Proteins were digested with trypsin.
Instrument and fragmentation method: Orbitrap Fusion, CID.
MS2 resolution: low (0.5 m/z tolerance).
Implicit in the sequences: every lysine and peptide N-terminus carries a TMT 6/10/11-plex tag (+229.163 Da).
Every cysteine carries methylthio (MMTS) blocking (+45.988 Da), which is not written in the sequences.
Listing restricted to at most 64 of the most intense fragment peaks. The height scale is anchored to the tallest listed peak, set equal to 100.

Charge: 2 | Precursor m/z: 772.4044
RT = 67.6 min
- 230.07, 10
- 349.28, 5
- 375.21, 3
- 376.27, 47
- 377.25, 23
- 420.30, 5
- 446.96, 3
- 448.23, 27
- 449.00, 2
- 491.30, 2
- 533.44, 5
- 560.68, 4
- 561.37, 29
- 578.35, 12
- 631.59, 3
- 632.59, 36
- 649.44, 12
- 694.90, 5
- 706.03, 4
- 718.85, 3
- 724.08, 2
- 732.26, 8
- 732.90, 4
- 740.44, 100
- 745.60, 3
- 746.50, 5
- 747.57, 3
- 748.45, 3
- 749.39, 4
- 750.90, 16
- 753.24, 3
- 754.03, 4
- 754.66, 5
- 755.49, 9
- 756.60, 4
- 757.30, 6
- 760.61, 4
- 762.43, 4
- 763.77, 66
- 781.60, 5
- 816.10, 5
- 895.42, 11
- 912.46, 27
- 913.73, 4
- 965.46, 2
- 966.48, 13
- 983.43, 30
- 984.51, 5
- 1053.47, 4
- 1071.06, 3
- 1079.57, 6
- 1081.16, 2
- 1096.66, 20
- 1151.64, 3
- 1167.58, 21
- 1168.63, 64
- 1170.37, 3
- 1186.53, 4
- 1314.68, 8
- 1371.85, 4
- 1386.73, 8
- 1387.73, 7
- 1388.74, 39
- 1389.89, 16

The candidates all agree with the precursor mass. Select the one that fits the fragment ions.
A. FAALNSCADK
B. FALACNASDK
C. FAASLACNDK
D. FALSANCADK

B, peptide FALACNASDK.

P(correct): 0.99
Fragment ions: 376.27 y1, 491.30 y2, 578.35 y3, 649.44 y4, 912.46 y6, 983.43 y7, 1096.66 y8, 1167.58 y9, 377.25 b1, 448.23 b2, 561.37 b3, 632.59 b4, 895.42 b6, 966.48 b7, 1053.47 b8, 1168.63 b9, 965.46 y7-18, 1079.57 y8-17, 1151.64 b9-17, 349.28 a1, 420.30 a2, 533.44 a3, 763.77 p-18^2, 984.51 y7+i